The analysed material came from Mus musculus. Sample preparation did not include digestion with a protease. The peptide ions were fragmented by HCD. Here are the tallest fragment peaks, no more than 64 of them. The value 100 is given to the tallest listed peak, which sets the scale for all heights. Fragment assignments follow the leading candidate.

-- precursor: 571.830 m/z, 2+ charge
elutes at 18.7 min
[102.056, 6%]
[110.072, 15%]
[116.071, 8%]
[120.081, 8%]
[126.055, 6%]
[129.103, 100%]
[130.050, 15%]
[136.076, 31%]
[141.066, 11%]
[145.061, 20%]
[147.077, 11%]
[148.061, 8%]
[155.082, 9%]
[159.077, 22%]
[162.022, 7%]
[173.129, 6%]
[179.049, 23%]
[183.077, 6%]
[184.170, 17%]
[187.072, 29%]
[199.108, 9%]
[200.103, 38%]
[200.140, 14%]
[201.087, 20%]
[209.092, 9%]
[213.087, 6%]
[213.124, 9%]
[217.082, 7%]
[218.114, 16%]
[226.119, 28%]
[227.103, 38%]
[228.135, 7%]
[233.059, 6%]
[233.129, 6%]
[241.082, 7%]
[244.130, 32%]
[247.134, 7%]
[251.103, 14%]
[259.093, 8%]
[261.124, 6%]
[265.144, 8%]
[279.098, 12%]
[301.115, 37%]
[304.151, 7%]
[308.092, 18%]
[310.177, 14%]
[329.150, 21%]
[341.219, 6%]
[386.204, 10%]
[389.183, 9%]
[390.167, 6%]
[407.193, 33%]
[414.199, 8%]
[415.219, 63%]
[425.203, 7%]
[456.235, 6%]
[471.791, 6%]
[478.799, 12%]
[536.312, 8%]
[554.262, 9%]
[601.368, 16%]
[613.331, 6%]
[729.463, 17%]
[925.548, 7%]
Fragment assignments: 200.103 is y2-H2O, 301.115 is b3, 187.072 is b2, 159.077 is a2, 201.087 is y2-NH3, 729.463 is y7, 218.114 is y2, 601.368 is y6, 478.799 is y9++, 386.204 is a4, 414.199 is b4, 925.548 is b9, 102.056 is immonium E, 613.331 is b6
Call: GENLKAKLAQA, probability 99%
Chemical formula: C49H87N15O16
Calculated mass: 1141.6455 Da
Protein: Isocitrate dehydrogenase [NADP] cytoplasmic (Idh1, O88844)
Position in protein: 402-412
Taxon: Mus musculus